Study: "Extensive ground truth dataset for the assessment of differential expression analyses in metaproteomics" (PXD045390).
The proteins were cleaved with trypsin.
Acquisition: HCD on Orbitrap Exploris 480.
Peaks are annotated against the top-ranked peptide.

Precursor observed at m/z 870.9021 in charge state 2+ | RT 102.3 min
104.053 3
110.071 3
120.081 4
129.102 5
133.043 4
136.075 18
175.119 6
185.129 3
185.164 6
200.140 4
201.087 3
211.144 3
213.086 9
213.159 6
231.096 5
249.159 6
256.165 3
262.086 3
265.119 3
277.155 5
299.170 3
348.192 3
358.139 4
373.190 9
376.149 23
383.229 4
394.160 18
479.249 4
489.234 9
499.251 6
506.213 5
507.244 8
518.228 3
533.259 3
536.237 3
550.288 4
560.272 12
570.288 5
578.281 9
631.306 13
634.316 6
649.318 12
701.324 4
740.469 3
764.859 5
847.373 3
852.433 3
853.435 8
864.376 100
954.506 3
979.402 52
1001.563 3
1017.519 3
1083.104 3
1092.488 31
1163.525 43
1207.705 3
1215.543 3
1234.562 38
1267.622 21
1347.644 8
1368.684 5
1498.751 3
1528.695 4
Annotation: 175.119 y1, 506.213 y5, 864.376 y8, 979.402 y9, 1092.488 y10, 1163.525 y11, 1234.562 y12, 1347.644 y13, 231.096 b2, 394.160 b3, 507.244 b4, 578.281 b5, 649.318 b6, 213.086 b2-H2O, 376.149 b3-H2O, 489.234 b4-H2O, 560.272 b5-H2O, 631.306 b6-H2O, 479.249 a4, 550.288 a5, 185.129 LA internal, 249.159 YL-CO internal, 256.165 LAA internal, 265.119 TY internal, 277.155 YL internal, 348.192 YLA internal, 120.081 immonium F, 133.043 immonium C(cam), 136.075 immonium Y
Potential peptides: {"ETYLAAIDPNFGGC[+57.0215]GR": "very strong"}
Chemical formula: C75H113N21O25S
Explained intensity: 74%
Bonds covered: 9 of 15
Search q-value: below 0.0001
Order not shown by the fragments: E1-T2, P9-F11, G12-G15